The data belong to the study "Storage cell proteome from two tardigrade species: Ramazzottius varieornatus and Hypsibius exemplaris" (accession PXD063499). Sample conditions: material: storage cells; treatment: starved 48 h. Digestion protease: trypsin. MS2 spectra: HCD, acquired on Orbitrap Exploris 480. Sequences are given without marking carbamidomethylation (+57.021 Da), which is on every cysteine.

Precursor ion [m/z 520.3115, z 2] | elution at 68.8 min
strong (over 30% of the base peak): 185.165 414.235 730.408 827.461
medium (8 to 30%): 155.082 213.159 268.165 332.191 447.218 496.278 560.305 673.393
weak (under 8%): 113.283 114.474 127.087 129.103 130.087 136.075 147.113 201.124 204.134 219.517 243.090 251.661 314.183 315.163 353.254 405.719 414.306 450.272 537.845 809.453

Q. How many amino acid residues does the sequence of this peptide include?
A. 10 residues in total.

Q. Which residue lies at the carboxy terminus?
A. Lysine, symbol K.

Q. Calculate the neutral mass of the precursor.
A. Subtract 1.00728 from the m/z and multiply the result by 2: 1038.608 Da.

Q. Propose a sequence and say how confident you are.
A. VLPGILDQGK
Confidence: 99%

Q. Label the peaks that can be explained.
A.
147.113,y1+
204.134,y2+
332.191,y3+
447.218,y4+
560.305,y5+
673.393,y6+
730.408,y7+
827.461,y8+
414.235,y8++
213.159,b2+
129.103,y1-H2O+
130.087,y1-NH3+
314.183,y3-H2O+
315.163,y3-NH3+
809.453,y8-H2O+
405.719,y8-NH3++
185.165,a2+
127.087,internal PG-CO
155.082,internal PG
268.165,internal LPG
496.278,internal PGILD

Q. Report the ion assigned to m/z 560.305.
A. The peak at m/z 560.305 belongs to y5+, i.e. the last 5 residues (LDQGK), charge 1+.

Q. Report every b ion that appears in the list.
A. b2.

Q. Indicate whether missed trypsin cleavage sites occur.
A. Missed sites: 0.

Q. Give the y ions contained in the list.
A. y1, y2, y3, y4, y5, y6, y7 and y8.